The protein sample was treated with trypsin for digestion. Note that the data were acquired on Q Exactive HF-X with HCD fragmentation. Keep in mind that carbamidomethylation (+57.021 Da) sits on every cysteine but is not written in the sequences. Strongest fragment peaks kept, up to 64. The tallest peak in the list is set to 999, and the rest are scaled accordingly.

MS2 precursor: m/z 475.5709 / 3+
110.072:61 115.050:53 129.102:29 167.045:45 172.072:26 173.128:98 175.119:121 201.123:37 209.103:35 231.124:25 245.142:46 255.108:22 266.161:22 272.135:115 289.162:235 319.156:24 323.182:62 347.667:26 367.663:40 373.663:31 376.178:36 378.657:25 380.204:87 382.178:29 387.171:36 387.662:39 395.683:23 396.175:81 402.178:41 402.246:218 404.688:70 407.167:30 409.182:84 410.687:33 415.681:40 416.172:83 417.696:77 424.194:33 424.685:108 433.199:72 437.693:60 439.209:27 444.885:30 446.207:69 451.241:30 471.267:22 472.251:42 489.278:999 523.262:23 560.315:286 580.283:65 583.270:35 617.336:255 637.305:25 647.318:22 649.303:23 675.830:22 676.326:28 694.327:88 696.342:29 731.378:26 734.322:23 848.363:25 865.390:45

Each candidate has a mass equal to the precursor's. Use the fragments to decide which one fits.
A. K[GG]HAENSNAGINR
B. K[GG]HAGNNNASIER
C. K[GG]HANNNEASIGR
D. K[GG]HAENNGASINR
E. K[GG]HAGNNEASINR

K[GG]HAENNGASINR, labeled D. Compare the matched b and y ions: 10 for A, 4 for B, 4 for C, 16 for D and 11 for E.

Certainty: almost certain
Fragment assignments: imm H = 110.072 | internal-NG = 172.072 | internal-SI-CO = 173.128 | y1 = 175.119 | internal-SI = 201.123 | internal-HA = 209.103 | y4^2+ = 245.142 | y2-NH3 = 272.135 | y2 = 289.162 | b5^2+ = 347.667 | b2 = 380.204 | b6-H2O^2+ = 395.683 | b6-NH3^2+ = 396.175 | y3 = 402.246 | b6^2+ = 404.688 | b7-H2O^2+ = 424.194 | b7-NH3^2+ = 424.685 | b7^2+ = 433.199 | b3 = 451.241 | y4-H2O = 471.267 | y4-NH3 = 472.251 | y4 = 489.278 | y5 = 560.315 | b4 = 580.283 | y11-NH3^2+ = 583.270 | y6 = 617.336 | b5 = 694.327 | y7 = 731.378 | b7-NH3 = 848.363 | b7 = 865.390